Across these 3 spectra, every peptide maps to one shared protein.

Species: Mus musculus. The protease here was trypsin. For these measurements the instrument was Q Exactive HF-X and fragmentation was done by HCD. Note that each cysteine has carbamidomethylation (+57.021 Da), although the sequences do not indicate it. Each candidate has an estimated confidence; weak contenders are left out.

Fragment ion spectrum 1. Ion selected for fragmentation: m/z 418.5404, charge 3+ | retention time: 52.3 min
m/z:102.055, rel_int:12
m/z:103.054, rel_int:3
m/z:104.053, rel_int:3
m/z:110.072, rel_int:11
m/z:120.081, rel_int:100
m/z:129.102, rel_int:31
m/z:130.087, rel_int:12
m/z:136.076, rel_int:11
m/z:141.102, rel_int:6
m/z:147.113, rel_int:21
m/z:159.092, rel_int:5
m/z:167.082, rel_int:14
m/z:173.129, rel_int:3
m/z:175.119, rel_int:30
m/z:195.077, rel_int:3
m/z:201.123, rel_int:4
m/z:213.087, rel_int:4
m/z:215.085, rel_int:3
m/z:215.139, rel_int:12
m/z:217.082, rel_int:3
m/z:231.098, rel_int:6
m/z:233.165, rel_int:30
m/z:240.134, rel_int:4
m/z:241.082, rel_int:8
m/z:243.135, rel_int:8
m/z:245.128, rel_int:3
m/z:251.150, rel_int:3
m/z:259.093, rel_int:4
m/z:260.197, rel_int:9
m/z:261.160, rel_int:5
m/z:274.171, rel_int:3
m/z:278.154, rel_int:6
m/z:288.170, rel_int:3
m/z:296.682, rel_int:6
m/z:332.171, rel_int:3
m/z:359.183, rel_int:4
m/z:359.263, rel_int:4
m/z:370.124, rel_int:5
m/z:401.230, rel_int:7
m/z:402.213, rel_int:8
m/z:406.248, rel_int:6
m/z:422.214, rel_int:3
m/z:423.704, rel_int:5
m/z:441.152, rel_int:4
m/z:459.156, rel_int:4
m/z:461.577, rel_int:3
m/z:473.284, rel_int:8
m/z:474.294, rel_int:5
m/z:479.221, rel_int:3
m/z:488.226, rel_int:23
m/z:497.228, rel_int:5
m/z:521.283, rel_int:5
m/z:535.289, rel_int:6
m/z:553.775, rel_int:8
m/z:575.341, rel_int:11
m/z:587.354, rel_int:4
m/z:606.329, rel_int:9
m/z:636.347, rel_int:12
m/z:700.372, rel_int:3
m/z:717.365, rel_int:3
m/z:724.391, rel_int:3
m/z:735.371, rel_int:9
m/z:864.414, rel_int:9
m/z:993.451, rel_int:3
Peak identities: 102.06 [immonium E]; 104.05 [immonium M]; 120.08 [immonium F]; 129.10 [y1-H2O]; 130.09 [y1-NH3]; 147.11 [y1]; 215.14 [LE-CO internal]; 231.10 [EE-CO internal]; 233.17 [a2]; 241.08 [EE-H2O internal]; 243.14 [LE internal]; 259.09 [EE internal]; 261.16 [b2]; 278.15 [y2]; 359.18 [y6-H2O²⁺]; 406.25 [y3]; 423.70 [y7-H2O²⁺]; 488.23 [y8-H2O²⁺]; 497.23 [y8²⁺]; 535.29 [y4]; 553.78 [y9²⁺]; 606.33 [y5]; 717.37 [y6-H2O]; 735.37 [y6]; 864.41 [y7]; 993.45 [y8]
Rank 1: FLEEEAEKMK
Probability correct: 99%

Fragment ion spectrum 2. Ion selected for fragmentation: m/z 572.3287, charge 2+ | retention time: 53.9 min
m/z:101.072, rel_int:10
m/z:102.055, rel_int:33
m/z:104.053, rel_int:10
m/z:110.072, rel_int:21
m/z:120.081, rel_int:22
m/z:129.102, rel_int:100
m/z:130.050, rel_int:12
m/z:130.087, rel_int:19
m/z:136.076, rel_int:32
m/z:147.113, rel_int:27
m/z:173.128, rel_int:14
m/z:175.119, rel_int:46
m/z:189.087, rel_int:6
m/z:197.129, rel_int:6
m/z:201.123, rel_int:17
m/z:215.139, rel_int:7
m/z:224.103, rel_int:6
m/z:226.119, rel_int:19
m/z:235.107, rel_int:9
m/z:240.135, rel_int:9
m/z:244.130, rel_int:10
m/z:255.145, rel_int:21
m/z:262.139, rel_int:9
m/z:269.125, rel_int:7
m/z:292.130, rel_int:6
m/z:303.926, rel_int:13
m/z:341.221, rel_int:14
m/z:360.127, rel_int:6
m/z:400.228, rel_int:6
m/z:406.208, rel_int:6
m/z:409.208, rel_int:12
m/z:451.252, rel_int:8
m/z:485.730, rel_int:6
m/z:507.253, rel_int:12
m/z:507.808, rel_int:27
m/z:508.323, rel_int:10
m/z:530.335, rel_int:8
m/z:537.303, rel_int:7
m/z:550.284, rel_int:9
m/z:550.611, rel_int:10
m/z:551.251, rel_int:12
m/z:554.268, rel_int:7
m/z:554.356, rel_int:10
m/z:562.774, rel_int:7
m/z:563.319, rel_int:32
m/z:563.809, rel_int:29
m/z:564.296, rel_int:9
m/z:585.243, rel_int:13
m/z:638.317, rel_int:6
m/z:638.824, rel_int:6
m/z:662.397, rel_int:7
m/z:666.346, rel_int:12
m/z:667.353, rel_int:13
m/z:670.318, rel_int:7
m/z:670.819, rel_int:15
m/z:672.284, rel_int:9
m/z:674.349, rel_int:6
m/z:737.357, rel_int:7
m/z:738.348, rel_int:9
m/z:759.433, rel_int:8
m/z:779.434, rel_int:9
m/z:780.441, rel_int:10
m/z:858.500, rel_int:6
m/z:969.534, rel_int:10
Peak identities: 101.07 [immonium Q]; 102.06 [a1]; 175.12 [y1]; 269.13 [b2-NH3]; 507.81 [y8²⁺]; 530.34 [y4]; 563.32 [prec-H2O²⁺]; 563.81 [prec-NH3²⁺]; 759.43 [y6]; 858.50 [y7]; 969.53 [b8]
Rank 1: ERVTQLLER
Probability correct: 99%

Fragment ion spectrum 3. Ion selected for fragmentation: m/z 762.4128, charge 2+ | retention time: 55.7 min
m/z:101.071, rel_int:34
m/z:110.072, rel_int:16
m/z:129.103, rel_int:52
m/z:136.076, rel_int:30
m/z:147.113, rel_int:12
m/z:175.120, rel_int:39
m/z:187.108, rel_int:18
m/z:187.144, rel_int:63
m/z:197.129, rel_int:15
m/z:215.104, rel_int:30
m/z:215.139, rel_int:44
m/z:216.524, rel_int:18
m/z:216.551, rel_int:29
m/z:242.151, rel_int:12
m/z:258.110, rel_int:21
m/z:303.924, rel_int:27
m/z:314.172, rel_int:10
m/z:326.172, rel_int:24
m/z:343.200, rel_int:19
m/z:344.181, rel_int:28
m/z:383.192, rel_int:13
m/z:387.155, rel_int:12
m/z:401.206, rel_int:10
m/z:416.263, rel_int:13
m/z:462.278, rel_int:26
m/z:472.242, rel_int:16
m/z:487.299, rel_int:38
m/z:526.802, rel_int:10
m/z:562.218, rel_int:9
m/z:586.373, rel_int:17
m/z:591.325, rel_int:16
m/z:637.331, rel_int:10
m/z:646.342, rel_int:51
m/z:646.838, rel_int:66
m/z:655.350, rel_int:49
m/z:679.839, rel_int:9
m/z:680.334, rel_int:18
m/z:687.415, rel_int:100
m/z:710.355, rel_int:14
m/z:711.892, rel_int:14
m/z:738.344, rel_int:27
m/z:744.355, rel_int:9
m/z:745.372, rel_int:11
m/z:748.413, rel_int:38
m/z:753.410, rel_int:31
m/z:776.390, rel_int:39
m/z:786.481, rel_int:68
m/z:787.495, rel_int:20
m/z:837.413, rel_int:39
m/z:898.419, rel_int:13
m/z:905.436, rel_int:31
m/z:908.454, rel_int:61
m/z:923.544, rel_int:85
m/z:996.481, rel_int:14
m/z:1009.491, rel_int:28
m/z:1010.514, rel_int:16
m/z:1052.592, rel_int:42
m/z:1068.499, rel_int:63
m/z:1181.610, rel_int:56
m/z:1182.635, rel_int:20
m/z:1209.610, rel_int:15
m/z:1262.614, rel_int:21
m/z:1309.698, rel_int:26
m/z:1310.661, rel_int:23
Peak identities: 101.07 [immonium Q]; 110.07 [immonium H]; 175.12 [y1]; 187.14 [a2]; 197.13 [b2-H2O]; 215.14 [b2]; 242.15 [LQ internal]; 258.11 [QE internal]; 326.17 [b3-NH3]; 343.20 [b3]; 387.16 [QEE internal]; 416.26 [y3]; 462.28 [y8²⁺]; 472.24 [b4]; 487.30 [y4]; 526.80 [y9²⁺]; 586.37 [y5]; 591.33 [y10²⁺]; 646.34 [y11-H2O²⁺]; 646.84 [y11-NH3²⁺]; 655.35 [y11²⁺]; 687.42 [y6]; 710.36 [a6]; 711.89 [y12²⁺]; 738.34 [b6]; 753.41 [prec-H2O²⁺]; 786.48 [y7]; 837.41 [b7]; 923.54 [y8]; 1052.59 [y9]; 1309.70 [y11]
Rank 1: TLQEEHVTVAQLR
Probability correct: 99%

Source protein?
Plectin (Plec, Q9QXS1).